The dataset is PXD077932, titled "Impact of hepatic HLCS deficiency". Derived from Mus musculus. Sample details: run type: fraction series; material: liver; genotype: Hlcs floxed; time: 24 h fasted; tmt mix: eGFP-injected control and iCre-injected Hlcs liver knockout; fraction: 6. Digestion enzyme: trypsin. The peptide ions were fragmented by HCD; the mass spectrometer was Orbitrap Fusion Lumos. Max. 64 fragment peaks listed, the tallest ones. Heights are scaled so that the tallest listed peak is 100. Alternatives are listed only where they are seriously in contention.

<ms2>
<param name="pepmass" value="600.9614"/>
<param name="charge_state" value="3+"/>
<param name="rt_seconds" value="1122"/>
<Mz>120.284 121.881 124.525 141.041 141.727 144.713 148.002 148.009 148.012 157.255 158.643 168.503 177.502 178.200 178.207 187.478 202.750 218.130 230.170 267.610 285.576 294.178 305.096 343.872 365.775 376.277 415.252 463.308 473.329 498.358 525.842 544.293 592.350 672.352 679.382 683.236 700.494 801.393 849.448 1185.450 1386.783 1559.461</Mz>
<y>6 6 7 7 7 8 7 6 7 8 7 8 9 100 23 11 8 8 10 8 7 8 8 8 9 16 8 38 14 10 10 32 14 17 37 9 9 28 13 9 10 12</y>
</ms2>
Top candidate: [+229.1629]-AGGEQESSM[+15.9949]SESK[+229.1629], probability 0.99
PTMs: a TMT 6/10/11-plex tag on the N-terminus, oxidation on M9 and a TMT 6/10/11-plex tag on K13 | Chemical formula: C66[13C]8H123N17[15N]2O30S | Calculated monoisotopic mass: 1799.8613 Da | Backbone bonds with an ion: 8 of 12 | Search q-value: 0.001 | Protein's organism: Mus musculus
Peak assignments:
230.170 intact tag
376.277 y1+
415.252 b3+
463.308 y2+
544.293 b4+
592.350 y3+
672.352 b5+
679.382 y4+
801.393 b6+
849.448 y6-CH4SO+